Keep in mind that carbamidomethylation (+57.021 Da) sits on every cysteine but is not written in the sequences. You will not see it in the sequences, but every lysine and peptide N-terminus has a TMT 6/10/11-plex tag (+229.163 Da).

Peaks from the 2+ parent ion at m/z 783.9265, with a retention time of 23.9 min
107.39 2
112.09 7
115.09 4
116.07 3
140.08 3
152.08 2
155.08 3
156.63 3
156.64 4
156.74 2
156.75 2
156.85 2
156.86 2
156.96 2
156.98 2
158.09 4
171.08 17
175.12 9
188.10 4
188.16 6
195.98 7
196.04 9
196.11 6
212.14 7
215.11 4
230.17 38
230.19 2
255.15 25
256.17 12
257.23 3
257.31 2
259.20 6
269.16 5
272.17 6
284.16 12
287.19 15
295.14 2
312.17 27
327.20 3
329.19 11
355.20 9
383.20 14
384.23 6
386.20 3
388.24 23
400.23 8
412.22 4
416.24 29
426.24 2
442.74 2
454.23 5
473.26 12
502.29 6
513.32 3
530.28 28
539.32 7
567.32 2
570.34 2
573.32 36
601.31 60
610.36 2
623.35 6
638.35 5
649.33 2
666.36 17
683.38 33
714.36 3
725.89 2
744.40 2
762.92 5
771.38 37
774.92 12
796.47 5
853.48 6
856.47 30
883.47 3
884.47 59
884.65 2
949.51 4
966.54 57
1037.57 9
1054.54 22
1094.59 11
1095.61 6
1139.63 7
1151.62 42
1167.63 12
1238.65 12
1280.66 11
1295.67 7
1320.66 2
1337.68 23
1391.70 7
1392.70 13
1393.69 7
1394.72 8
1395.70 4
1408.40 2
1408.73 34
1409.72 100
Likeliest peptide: GEGGAP[+15.9949]GLP[+15.9949]GIAGPR
Certainty: fairly high
Alternative assignments: nothing close
Elemental formula: C64[13C]4H112N19[15N]O22
Theoretical neutral mass: 1565.8365 Da
Explained intensity: 69%
Bonds covered: 14 of 14
Protein match: Collagen alpha-1(III) chain (COL3A1, P02461)
Location: 780-794
What each peak is: 112.09 is imm R-NH3, 155.08 is int. GP, 158.09 is y1-NH3, 171.08 is int. P[+15.9949]G, 175.12 is y1, 230.17 is whole tag, 255.15 is y2-NH3, 259.20 is a1, 272.17 is y2, 284.16 is int. P[+15.9949]GL, 287.19 is b1, 312.17 is y3-NH3, 329.19 is y3, 355.20 is int. AP[+15.9949]GL, 383.20 is y4-NH3, 388.24 is a2, 400.23 is y4, 412.22 is int. P[+15.9949]GIAG, 416.24 is b2, 454.23 is int. P[+15.9949]GLP[+15.9949]G, 473.26 is b3, 502.29 is a4, 513.32 is y5, 530.28 is b4, 567.32 is int. P[+15.9949]GLP[+15.9949]GI, 570.34 is y6, 573.32 is a5, 601.31 is b5, 666.36 is y7-NH3, 683.38 is y7, 714.36 is b6, 771.38 is b7, 774.92 is precursor-H2O²⁺, 796.47 is y8, 853.48 is y9, 856.47 is a8, 884.47 is b8, 949.51 is y10-NH3, 966.54 is y10, 1037.57 is y11, 1054.54 is b10, 1094.59 is y12, 1151.62 is y13, 1167.63 is b11, 1238.65 is b12, 1280.66 is y14

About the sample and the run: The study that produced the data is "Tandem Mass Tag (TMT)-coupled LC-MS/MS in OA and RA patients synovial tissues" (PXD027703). Organism: Homo sapiens. Sample conditions: run type: fraction series; material: synovial tissue; mixed groups: rheumatoid arthritis pools and osteoarthritis pools; extract: high pH reversed-phase peptide fraction. Protease used: trypsin. Recorded with HCD fragmentation (instrument: Q Exactive).